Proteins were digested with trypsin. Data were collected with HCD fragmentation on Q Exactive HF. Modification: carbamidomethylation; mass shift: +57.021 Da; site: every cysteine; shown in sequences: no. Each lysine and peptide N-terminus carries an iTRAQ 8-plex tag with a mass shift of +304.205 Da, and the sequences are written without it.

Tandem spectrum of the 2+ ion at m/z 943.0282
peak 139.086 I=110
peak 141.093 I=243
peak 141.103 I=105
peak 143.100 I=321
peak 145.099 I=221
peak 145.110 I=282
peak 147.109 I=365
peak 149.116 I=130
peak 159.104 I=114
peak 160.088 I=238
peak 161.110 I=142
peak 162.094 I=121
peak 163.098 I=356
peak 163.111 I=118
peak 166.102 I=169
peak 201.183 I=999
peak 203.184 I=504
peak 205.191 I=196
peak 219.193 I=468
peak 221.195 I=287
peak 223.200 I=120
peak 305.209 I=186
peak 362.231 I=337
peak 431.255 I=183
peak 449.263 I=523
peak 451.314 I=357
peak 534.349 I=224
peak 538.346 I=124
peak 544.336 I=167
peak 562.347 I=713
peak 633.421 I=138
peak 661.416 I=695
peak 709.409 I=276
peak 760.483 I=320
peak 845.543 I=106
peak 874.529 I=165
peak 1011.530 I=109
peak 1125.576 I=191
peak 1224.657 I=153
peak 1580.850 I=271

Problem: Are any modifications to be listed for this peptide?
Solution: None to report.

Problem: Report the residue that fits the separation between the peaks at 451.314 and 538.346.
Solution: Peak-to-peak difference 87.032; matches serine (S), residue mass 87.032.

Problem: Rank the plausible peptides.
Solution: GSLVVNSSQGGGSK (99%)

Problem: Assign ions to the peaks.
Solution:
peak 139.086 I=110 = none
peak 141.093 I=243 = none
peak 141.103 I=105 = none
peak 143.100 I=321 = none
peak 145.099 I=221 = none
peak 145.110 I=282 = none
peak 147.109 I=365 = none
peak 149.116 I=130 = none
peak 159.104 I=114 = none
peak 160.088 I=238 = none
peak 161.110 I=142 = none
peak 162.094 I=121 = none
peak 163.098 I=356 = none
peak 163.111 I=118 = none
peak 166.102 I=169 = none
peak 201.183 I=999 = none
peak 203.184 I=504 = none
peak 205.191 I=196 = none
peak 219.193 I=468 = none
peak 221.195 I=287 = none
peak 223.200 I=120 = none
peak 305.209 I=186 = tag ion
peak 362.231 I=337 = b1
peak 431.255 I=183 = b2-H2O
peak 449.263 I=523 = b2
peak 451.314 I=357 = y1
peak 534.349 I=224 = a3
peak 538.346 I=124 = y2
peak 544.336 I=167 = b3-H2O
peak 562.347 I=713 = b3
peak 633.421 I=138 = a4
peak 661.416 I=695 = b4
peak 709.409 I=276 = y5
peak 760.483 I=320 = b5
peak 845.543 I=106 = none
peak 874.529 I=165 = b6
peak 1011.530 I=109 = y8
peak 1125.576 I=191 = y9
peak 1224.657 I=153 = none
peak 1580.850 I=271 = none

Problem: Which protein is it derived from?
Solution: Circularly permuted ATP-grasp type 2 domain-containing protein (MAE_33590, B0JM96), residues 472 to 485.

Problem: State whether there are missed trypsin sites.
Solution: None were missed.